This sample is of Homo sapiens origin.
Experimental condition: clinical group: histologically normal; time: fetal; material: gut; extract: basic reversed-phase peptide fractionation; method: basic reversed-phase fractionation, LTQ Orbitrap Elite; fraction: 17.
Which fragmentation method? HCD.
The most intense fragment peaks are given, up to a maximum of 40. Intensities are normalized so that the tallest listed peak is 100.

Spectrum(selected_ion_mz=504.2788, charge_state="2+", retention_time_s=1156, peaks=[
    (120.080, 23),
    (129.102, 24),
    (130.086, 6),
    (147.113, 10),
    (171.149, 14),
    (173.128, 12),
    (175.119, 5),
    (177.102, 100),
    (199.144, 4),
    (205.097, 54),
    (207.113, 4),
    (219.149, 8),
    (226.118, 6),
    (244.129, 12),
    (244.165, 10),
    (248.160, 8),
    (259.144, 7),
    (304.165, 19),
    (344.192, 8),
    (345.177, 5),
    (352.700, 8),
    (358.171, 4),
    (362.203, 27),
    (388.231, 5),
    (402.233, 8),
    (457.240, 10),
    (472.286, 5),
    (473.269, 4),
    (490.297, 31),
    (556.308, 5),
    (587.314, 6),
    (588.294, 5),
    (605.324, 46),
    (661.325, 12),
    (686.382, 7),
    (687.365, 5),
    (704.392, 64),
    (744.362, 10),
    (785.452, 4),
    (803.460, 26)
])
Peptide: GFVVDKNTK
Confidence: 99%
Close rivals: none in contention
Modified residues: none
Chemical formula: C45H74N12O14
Intensity explained: 87%
From protein: Calcium-activated chloride channel regulator 1 (CLCA1, A8K7I4)
Residues: 541-549
Observed mass: 1006.543 Da
Residues whose order the peaks leave open: G1-F2
Peak annotations: a2 (177.10), y6 (704.39), b2 (205.10), y5 (605.32), y4 (490.30), y3 (362.20), y7 (803.46), y1-H2O (129.10), imm. F (120.08), b3 (304.17), internal VV-CO (171.15), internal DK (244.13), y1 (147.11), internal VDKN (457.24), y7²⁺ (402.23), y2 (248.16), y3-H2O (344.19), y6²⁺ (352.70), y6-H2O (686.38), y1-NH3 (130.09), y5-H2O (587.31), y5-NH3 (588.29), y4-H2O (472.29), y6-NH3 (687.37), y3-NH3 (345.18), internal VV (199.14), internal DKN (358.17), y7-H2O (785.45), y4-NH3 (473.27)